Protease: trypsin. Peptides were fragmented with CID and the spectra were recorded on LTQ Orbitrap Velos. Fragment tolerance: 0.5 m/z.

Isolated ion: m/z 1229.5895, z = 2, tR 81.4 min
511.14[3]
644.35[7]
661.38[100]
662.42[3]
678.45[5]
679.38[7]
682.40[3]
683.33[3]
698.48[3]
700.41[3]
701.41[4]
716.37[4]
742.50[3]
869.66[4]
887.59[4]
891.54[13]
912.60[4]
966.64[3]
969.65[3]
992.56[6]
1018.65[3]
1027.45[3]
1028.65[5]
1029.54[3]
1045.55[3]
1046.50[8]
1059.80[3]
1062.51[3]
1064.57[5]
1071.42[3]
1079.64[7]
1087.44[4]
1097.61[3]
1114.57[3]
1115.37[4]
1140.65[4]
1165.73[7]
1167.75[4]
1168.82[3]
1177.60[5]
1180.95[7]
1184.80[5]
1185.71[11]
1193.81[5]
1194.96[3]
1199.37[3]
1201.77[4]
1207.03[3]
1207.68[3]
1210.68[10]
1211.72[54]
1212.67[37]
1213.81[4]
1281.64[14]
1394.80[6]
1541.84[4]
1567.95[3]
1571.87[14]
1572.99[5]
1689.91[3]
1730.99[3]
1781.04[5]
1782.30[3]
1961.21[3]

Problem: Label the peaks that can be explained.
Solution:
679.38	y_5
891.54	y_7
992.56	y_8
1079.64	y_9
1281.64	y_11
1394.80	y_12
1541.84	y_13
1165.73	y_21++
1064.57	b_11
1177.60	b_12
1567.95	b_16
661.38	y_5-H2O
1062.51	y_9-NH3
1046.50	b_11-H2O
742.50	a_9

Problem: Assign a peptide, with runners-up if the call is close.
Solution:
  AGPGTNGSQFFITTSTPDYLNNR | 99%

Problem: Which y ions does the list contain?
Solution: y5, y7, y8, y9, y11, y12, y13 and y21.

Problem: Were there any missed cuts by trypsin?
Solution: No missed cleavages.

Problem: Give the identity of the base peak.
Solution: m/z 661.38 is y_5-H2O: the last 5 residues (YLNNR), charge 1+ after loss of water.

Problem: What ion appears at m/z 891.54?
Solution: The signal at m/z 891.54 is annotated y_7: the last 7 residues (PDYLNNR), charge 1+.